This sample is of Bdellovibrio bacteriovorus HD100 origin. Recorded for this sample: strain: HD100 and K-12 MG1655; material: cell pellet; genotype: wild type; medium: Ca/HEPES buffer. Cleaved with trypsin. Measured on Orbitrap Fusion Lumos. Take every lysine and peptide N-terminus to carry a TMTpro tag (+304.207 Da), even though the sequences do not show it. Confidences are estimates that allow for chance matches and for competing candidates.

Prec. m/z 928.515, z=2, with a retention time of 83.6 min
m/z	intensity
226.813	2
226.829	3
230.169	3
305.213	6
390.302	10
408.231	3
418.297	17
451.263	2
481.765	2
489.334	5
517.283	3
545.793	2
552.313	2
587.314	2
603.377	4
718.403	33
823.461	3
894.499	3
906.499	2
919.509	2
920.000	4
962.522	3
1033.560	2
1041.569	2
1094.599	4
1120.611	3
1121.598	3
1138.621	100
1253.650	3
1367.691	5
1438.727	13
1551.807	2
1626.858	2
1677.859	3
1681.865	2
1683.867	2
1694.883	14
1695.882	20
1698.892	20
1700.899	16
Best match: IANDPFAGTLTYIR - 0.99
PTMs: only the fixed ones
Cleavages seen: 9 of 13
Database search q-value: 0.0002
From protein: Elongation factor G 1 (fusA1, Q6MJ13)
Location: 322-335
Measured neutral mass: 1855.015 Da
Order not fixed by the main ion series: G8-L10, Y12-R14
Matched peaks:
1138.621: y10
718.403: b4
418.297: b1
1438.727: y13
390.302: a1
305.213: intact tag
489.334: b2
1367.691: y12
920.000: precursor-NH3 2+
603.377: b3
823.461: y7
1120.611: y10-H2O
962.522: b6
1253.650: y11
894.499: y8
1121.598: y10-NH3
1033.560: b7
919.509: precursor-H2O 2+
552.313: y4
1551.807: b12-NH3
451.263: y3
1041.569: y9
587.314: internal PFAGTL